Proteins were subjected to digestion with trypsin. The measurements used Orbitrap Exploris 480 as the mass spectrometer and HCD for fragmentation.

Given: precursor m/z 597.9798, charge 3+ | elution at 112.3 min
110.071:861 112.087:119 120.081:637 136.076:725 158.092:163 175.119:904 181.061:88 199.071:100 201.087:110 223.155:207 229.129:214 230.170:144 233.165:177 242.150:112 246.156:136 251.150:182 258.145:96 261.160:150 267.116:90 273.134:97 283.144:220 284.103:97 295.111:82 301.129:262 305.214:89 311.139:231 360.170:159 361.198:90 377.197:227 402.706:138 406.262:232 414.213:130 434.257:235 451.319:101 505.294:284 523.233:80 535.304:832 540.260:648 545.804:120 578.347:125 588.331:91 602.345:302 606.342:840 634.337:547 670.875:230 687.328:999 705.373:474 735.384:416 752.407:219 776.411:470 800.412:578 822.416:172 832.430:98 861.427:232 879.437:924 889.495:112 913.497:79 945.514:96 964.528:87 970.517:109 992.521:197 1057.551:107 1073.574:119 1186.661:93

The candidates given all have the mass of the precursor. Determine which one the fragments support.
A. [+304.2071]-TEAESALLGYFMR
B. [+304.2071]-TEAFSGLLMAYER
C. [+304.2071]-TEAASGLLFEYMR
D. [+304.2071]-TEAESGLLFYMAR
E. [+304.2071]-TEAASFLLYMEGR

Result: D, [+304.2071]-TEAESGLLFYMAR. b and y ions that find a matching peak: 8 for A, 4 for B, 4 for C, 16 for D and 4 for E.

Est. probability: 99%
Peak assignments: 175.119 = y1, 246.156 = y2, 377.197 = y3, 540.260 = y4, 687.328 = y5, 800.412 = y6, 913.497 = y7, 970.517 = y8, 1057.551 = y9, 406.262 = b1, 535.304 = b2, 606.342 = b3, 735.384 = b4, 822.416 = b5, 879.437 = b6, 992.521 = b7, 158.092 = y1-NH3, 229.129 = y2-NH3, 360.170 = y3-NH3, 523.233 = y4-NH3, 588.331 = b3-H2O, 861.427 = b6-H2O, 578.347 = a3, 964.528 = a7, 201.087 = EA internal, 233.165 = LF-CO internal, 258.145 = SGL internal, 261.160 = LF internal, 267.116 = YM-CO internal, 283.144 = FY-CO internal, 295.111 = YM internal, 311.139 = FY internal, 112.087 = Imm-R-NH3, 120.081 = Imm-F, 136.076 = Imm-Y, 305.214 = cleaved tag
Likely also present: [+304.2071]-EAEAAIYHLQLFEELRR, 4+, precursor 598.83. Ions: 505.294 = b2, 634.337 = b3, 705.373 = b4, 776.411 = b5, 889.495 = b6